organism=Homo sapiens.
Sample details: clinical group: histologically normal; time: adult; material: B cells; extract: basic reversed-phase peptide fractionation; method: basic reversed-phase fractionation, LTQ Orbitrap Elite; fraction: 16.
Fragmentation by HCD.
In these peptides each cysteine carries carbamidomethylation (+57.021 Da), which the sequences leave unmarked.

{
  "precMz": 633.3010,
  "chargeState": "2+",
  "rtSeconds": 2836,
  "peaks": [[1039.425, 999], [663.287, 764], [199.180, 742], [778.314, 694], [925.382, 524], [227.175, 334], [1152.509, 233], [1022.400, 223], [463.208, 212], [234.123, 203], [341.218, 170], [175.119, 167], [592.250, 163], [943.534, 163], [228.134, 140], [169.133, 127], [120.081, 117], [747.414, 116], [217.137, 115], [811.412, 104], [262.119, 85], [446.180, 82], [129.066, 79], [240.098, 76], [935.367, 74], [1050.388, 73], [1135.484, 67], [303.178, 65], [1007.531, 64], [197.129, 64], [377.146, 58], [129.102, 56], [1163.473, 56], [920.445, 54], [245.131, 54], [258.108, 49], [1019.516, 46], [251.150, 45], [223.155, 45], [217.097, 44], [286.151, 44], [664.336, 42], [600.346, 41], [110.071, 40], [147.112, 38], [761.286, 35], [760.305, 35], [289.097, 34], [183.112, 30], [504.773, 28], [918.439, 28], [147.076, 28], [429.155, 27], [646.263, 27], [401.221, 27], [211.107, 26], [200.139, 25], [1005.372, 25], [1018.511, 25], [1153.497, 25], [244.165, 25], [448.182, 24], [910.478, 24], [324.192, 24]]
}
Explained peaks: 175.119 (y1 +R); 303.178 (y2 +Q); 463.208 (y3 +C); 592.250 (y4 +E); 663.287 (y5 +A); 778.314 (y6 +D); 925.382 (y7 +F); 1039.425 (y8 +N); 1152.509 (y9 +L); 227.175 (b2 +IL); 341.218 (b3 +N); 286.151 (y2-17); 446.180 (y3-17); 646.263 (y5-17); 760.305 (y6-18); 761.286 (y6-17); 1022.400 (y8-17); 1135.484 (y9-17); 324.192 (b3-17); 199.180 (a2); 200.139 (int(LN-28)); 228.134 (int(LN)); 234.123 (int(NF-28)); 262.119 (int(NF)); 289.097 (int(CQ)); 377.146 (int(NFD)); 448.182 (int(NFDA)); 120.081 (Imm-F)
Best candidate: ILNFDAECQR
Certainty: near certain
Not ruled out: none in contention
Modified residues: only the fixed ones
Calculated mass: 1264.5870 Da
Explained intensity: 76%
Backbone bonds with an ion: 9 of 9
Protein match: WD repeat-containing protein 91 (WDR91, A4D1P6)
Residues: 175-184
Species: Homo sapiens
Residues whose order the peaks leave open: none